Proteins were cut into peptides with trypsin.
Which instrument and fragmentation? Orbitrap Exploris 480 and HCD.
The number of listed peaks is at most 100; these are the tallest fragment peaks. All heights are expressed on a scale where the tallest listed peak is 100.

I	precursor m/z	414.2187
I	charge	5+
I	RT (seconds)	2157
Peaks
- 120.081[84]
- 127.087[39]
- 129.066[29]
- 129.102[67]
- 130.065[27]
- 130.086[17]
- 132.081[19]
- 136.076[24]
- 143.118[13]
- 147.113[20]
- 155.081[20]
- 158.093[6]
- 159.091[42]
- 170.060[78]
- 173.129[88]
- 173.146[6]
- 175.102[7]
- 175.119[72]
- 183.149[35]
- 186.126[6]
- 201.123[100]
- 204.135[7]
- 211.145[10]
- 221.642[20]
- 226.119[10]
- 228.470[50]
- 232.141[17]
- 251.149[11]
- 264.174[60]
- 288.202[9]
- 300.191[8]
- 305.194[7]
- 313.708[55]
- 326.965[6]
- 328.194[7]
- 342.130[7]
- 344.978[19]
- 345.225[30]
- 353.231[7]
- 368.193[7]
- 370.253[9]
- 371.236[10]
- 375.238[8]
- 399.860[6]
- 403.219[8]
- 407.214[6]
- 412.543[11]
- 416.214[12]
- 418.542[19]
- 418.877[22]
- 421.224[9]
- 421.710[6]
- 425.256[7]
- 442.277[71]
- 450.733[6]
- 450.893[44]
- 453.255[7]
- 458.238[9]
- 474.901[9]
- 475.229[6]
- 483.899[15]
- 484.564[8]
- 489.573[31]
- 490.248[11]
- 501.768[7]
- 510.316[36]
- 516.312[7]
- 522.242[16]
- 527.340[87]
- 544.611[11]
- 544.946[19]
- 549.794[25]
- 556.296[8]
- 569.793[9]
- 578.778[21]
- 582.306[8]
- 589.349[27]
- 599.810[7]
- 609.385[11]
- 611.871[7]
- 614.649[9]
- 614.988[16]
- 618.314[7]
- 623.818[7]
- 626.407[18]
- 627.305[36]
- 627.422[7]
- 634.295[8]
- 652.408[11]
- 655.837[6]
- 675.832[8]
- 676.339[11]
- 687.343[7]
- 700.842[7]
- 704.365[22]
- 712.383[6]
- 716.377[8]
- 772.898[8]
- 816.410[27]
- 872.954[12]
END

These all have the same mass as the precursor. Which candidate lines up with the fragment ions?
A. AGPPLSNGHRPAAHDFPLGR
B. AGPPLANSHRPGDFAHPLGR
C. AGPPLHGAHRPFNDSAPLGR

Select A (AGPPLSNGHRPAAHDFPLGR). Matching the b and y ions to the spectrum gives 17 for A, 13 for B and 12 for C.

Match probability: 99%
Peak annotations: 175.119 y1, 232.141 y2, 345.225 y3, 442.277 y4, 221.642 y4²⁺, 589.349 y5, 704.365 y6, 421.224 y7²⁺, 772.898 y14²⁺, 816.410 y15²⁺, 544.611 y15³⁺, 872.954 y16²⁺, 582.306 y16³⁺, 614.649 y17³⁺, 129.066 b2, 226.119 b3, 416.214 b9²⁺, 158.093 y1-NH3, 328.194 y3-NH3, 425.256 y4-NH3, 687.343 y6-NH3, 676.339 b8-H2O, 569.793 b12-NH3²⁺, 120.081 imm. F, 544.946 y15³⁺ 13C, 614.988 y17³⁺ 13C